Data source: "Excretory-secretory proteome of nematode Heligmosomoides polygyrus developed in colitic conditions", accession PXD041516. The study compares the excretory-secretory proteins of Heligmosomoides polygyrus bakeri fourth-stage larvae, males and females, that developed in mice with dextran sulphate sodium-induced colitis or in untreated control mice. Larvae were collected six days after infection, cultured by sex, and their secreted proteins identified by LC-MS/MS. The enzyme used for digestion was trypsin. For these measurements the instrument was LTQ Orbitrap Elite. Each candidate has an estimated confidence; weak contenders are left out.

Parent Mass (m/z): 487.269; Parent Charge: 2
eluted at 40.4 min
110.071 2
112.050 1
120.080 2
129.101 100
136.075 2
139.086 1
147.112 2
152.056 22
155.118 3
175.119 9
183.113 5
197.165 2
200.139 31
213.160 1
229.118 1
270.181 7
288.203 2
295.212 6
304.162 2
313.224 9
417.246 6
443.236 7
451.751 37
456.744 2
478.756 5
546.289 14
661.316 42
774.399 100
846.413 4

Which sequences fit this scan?
AKLDELER (prob. 99%)

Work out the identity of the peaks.
175.119 → y1
183.113 → b2-NH3
200.139 → b2
229.118 → internal LD
295.212 → b3-H2O
304.162 → y2
313.224 → b3
417.246 → y3
443.236 → y7-NH3 2+
451.751 → y7 2+
478.756 → precursor-NH3 2+
546.289 → y4
661.316 → y5
774.399 → y6

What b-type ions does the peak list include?
b2 and b3.

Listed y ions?
y1, y2, y3, y4, y5, y6 and y7.

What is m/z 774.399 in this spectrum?
The signal at m/z 774.399 corresponds to y6, namely the last 6 residues (LDELER), charge 1+.